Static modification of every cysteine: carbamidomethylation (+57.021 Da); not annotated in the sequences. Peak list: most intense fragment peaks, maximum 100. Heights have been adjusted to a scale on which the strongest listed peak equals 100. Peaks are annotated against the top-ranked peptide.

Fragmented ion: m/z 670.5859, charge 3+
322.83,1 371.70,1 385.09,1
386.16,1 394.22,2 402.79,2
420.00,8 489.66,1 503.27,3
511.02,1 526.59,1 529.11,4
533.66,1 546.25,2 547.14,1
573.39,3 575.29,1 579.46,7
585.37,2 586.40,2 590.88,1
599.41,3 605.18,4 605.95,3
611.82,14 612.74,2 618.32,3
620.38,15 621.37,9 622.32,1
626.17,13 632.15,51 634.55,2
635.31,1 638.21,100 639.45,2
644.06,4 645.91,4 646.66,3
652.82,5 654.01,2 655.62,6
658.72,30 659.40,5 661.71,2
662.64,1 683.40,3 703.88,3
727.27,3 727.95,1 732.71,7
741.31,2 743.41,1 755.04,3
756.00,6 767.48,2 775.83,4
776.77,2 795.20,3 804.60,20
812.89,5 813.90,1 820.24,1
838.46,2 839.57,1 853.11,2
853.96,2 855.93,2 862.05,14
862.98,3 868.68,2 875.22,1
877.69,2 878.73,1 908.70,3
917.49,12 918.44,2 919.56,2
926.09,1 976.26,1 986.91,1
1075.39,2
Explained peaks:
mz,ion
838.46,y7
420.00,y7++
620.38,y10++
775.83,y13++
804.60,y14++
862.05,y15++
683.40,y12-H3PO4++
812.89,y15-H3PO4++
917.49,y16-H2O++
529.11,b6-H2O
626.17,b12-H2O++ or y5-H2O
638.21,precursor-H3PO4+++
839.57,y7 13C
ID: GTEDGSGS(+79.97)PHS(+79.97)PPHLCSK - strong, 95%
Mods: phosphorylation on S8 and phosphorylation on S11 | Calculated mass: 2008.7387 Da | Mass error: -1.4 ppm | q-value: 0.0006 | Observed mass: 2008.736 Da | Order taken from the database: G1-E3, S6-S8, P9-S11, P12-K18

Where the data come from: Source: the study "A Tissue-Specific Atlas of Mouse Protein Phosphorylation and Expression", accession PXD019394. Origin (species): Mus musculus. Tissue protein extracts separated by SDS-PAGE (65 µg), gel slices digested in-gel with trypsin; phosphopeptides enriched by SCX fractionation and IMAC; LC-MS/MS on LTQ-Velos-Orbitrap. Digestion: trypsin. Precursor fragmentation: CID. Low-resolution MS/MS; allow 0.5 m/z on fragment masses.